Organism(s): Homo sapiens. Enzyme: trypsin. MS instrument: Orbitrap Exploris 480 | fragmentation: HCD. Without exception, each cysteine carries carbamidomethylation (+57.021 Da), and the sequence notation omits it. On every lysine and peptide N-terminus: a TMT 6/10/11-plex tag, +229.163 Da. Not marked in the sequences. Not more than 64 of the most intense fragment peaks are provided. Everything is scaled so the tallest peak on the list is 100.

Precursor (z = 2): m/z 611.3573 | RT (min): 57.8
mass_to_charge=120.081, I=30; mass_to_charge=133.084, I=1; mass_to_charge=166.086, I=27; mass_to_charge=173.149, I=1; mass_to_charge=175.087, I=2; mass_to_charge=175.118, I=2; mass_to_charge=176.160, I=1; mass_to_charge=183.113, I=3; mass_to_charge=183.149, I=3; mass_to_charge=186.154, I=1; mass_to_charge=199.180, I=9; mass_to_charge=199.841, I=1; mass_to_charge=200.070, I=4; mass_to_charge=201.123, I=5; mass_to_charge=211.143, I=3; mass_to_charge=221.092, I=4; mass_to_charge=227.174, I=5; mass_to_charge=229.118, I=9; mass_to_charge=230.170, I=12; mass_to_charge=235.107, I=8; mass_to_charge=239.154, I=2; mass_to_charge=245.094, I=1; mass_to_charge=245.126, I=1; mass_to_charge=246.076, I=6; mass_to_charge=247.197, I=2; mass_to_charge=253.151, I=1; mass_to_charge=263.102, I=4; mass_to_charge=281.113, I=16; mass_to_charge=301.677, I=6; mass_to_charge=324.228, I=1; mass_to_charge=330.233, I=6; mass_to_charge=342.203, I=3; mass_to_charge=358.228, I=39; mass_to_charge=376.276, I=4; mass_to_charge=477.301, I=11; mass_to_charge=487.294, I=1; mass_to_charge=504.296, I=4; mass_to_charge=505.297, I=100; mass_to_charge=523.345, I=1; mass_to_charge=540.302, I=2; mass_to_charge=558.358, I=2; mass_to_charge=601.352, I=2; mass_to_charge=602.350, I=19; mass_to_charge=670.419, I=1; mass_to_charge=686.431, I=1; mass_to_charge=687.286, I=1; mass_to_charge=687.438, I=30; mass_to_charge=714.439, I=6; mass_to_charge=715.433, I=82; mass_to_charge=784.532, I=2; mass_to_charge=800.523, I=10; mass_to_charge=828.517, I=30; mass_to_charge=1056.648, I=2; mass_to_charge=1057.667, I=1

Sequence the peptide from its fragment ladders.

With a charge of 2+, the precursor at m/z 611.3573 amounts to 1220.700 Da as a neutral molecule.

b series read N-terminus first; origin at a proton (1.007):
b1 358.228: +357.221 = Q with the terminal +229.16
b2 505.297: +147.069 = F
b3 602.350: +97.053 = P
b4 715.433: +113.083 = L/I
b5 828.517: +113.084 = L/I
Going from the last b ion to the whole peptide (MH+ minus water): 375.18 = an unassigned stretch

Result: QFPLL[375.18], incomplete where a mass is shown. Each L may be isoleucine.

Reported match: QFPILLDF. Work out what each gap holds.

375.18 Da is LDF, whose residues add up to 375.179.
The whole peptide comes to 1220.701 Da, against 1220.700 measured.

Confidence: secure, 99%
Marked peaks:
120.08	Imm-F
166.09	y1
183.15	internal PI-CO
199.18	internal IL-CO
201.12	internal LD-CO
211.14	internal PI
227.17	internal IL
229.12	internal LD
230.17	whole tag
245.13	internal FP
263.10	y2-H2O
281.11	y2
324.23	internal PIL
330.23	a1
342.20	internal LLD
358.23	b1
477.30	a2
505.30	b2
602.35	b3
687.44	a4
715.43	b4
800.52	a5
828.52	b5